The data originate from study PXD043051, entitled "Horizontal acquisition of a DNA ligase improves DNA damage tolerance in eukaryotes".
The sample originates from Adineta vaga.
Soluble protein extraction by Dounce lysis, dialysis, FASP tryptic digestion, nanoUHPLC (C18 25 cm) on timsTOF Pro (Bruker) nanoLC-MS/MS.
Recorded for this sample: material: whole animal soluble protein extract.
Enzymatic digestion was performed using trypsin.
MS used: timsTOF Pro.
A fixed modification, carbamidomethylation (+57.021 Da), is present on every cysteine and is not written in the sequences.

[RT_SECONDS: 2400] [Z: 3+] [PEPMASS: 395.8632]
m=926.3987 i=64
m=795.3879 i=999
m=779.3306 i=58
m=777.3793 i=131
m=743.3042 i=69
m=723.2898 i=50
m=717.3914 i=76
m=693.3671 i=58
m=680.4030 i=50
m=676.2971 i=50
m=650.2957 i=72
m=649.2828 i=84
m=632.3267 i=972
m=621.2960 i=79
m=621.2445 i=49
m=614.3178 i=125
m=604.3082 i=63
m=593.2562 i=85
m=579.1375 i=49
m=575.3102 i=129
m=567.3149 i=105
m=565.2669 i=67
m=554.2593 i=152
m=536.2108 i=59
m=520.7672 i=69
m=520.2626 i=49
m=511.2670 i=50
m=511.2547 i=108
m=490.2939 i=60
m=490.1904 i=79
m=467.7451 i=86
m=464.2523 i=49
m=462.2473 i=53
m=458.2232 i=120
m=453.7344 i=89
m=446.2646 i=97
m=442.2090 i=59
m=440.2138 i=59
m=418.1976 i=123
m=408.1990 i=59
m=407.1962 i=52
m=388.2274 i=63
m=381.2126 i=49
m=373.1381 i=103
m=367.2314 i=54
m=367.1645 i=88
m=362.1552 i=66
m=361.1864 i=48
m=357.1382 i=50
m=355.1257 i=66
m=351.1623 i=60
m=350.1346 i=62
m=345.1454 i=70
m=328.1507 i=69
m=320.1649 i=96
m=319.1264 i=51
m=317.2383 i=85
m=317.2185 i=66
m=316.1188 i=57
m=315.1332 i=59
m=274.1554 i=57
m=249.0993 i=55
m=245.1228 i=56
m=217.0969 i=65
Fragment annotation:
317.2185 → y_3 +GLK
446.2646 → y_4 +E
575.3102 → y_5 +E
632.3267 → y_6 +G
795.3879 → y_7 +Y
462.2473 → y_8²⁺ +K
554.2593 → b_4
926.3987 → b_8
614.3178 → y_6-H2O
777.3793 → y_7-H2O
453.7344 → y_8-NH3²⁺
511.2547 → y_9-NH3²⁺
723.2898 → b_6-NH3
362.1552 → b_6-NH3²⁺
350.1346 → int(YGE)
373.1381 → int(GEEG)
407.1962 → int(DKY)
Matches:
* FDKYGEEGLK (99%)
Modifications: none | Precursor mass error: -3.0 ppm | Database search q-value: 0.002 | Precursor neutral mass: 1184.568 Da | Specificity: one end was not made by the enzyme